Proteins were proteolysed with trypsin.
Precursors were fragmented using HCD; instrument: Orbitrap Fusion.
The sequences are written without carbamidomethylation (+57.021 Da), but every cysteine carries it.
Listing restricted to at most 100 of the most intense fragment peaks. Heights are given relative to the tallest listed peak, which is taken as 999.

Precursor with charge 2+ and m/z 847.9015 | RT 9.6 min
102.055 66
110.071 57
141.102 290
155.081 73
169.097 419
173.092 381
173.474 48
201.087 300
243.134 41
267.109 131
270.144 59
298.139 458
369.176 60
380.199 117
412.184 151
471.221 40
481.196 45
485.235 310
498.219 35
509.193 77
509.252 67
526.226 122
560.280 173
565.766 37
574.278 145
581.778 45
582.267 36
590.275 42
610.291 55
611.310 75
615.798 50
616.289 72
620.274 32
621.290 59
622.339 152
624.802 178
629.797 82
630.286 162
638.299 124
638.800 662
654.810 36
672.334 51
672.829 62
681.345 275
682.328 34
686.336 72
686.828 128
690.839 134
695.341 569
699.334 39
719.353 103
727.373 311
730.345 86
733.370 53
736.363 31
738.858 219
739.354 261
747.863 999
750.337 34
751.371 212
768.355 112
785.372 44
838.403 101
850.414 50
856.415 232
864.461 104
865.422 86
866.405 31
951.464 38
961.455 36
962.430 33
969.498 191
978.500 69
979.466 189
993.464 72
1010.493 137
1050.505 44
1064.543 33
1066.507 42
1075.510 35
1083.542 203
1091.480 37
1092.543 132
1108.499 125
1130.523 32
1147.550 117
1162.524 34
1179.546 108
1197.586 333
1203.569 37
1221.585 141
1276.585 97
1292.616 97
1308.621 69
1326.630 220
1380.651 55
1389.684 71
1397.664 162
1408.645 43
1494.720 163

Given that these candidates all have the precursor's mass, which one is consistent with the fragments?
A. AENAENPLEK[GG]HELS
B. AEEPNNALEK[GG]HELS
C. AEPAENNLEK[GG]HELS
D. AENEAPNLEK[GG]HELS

C
b and y ions matched in the spectrum: 9 for A, 7 for B, 15 for C and 10 for D.

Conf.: 0.99
Assignments: imm. E (102.055), imm. H (110.071), int(PA-CO) (141.102), int(PA) (169.097), a2 (173.092), b2 (201.087), int(LE) (243.134), int(HE) (267.109), a3 (270.144), b3 (298.139), b4 (369.176), int(PAEN) (412.184), int(ENNL) (471.221), y4 (485.235), b5 (498.219), int(PAENN) (526.226), y10-H2O++ (654.810), y11++ (699.334), y5 (727.373), y12-H2O++ (738.858), y12-NH3++ (739.354), y12++ (747.863), y6-H2O (838.403), y6 (856.415), y7 (969.498), y8-NH3 (1066.507), y8 (1083.542), y9 (1197.586), y10-H2O (1308.621), y10 (1326.630), y11 (1397.664), y12 (1494.720)